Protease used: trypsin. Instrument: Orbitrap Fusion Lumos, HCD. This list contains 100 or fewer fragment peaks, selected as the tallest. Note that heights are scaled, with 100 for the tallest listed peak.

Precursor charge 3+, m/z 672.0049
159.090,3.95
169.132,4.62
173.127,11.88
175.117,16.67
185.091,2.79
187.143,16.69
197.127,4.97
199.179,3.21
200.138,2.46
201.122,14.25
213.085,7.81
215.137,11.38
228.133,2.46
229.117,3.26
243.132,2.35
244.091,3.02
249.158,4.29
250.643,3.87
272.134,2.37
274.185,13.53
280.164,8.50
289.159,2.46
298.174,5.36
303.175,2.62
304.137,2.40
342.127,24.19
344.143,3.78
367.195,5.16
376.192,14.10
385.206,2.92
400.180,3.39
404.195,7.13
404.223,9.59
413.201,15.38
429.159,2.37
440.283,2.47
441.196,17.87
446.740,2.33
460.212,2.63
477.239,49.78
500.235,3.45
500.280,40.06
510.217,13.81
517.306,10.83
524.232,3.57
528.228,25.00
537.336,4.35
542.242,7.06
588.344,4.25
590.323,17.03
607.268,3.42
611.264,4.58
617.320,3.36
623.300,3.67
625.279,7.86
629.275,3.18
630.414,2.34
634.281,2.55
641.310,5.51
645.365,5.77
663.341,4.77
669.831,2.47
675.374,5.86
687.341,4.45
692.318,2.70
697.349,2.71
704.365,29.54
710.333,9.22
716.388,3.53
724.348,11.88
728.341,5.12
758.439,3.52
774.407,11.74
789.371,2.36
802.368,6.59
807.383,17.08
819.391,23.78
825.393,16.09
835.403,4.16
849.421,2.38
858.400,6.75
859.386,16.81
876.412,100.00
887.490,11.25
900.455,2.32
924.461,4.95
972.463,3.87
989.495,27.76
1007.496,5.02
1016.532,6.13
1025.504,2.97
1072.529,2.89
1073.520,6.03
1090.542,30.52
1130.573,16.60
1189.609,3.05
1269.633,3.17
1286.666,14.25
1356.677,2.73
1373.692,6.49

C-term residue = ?
Arginine (R)

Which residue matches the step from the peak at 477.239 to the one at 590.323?
The gap equals 113.084 and corresponds to leucine or isoleucine (L/I), which has a residue mass of 113.084.

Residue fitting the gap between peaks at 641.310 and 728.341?
Peak-to-peak difference 87.031; matches serine (S), residue mass 87.032.

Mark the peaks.
175.12 (y1); 289.16 (y2); 376.19 (y3); 477.24 (y4); 590.32 (y5); 704.37 (y6); 819.39 (y7); 876.41 (y8); 989.50 (y9); 1090.54 (y10); 1189.61 (y11); 1286.67 (y12); 1373.69 (y13); 201.12 (b2); 298.17 (b3); 413.20 (b4); 542.24 (b5); 641.31 (b6); 728.34 (b7); 825.39 (b8); 924.46 (b9); 1025.50 (b10); 272.13 (y2-NH3); 460.21 (y4-NH3); 802.37 (y7-NH3); 858.40 (y8-H2O); 859.39 (y8-NH3); 972.46 (y9-NH3); 1072.53 (y10-H2O); 1073.52 (y10-NH3); 1269.63 (y12-NH3); 1356.68 (y13-NH3); 280.16 (b3-H2O); 524.23 (b5-H2O); 623.30 (b6-H2O); 710.33 (b7-H2O); 807.38 (b8-H2O); 1007.50 (b10-H2O); 173.13 (a2); 385.21 (a4); 169.13 (internal PV-CO); 185.09 (internal SP); 187.14 (internal TL-CO); 197.13 (internal PV); 200.14 (internal NL-CO); 213.09 (internal PD); 215.14 (internal TL); 228.13 (internal NL); 229.12 (internal EV); 342.13 (internal PDE); 344.14 (internal DEV); 400.18 (internal LGDN); 441.20 (internal PDEV); 528.23 (internal PDEVS); 625.28 (internal PDEVSP)

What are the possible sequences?
1. VTPDEVSPVTLGDNLTSNR (confident)

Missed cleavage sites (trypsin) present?
Count: 0.

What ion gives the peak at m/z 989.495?
m/z 989.495 represents y9, namely the last 9 residues (LGDNLTSNR), charge 1+.

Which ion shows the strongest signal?
The m/z 876.412 peak is y8, meaning the last 8 residues (GDNLTSNR), charge 1+.

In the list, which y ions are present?
y1, y2, y3, y4, y5, y6, y7, y8, y9, y10, y11, y12 and y13.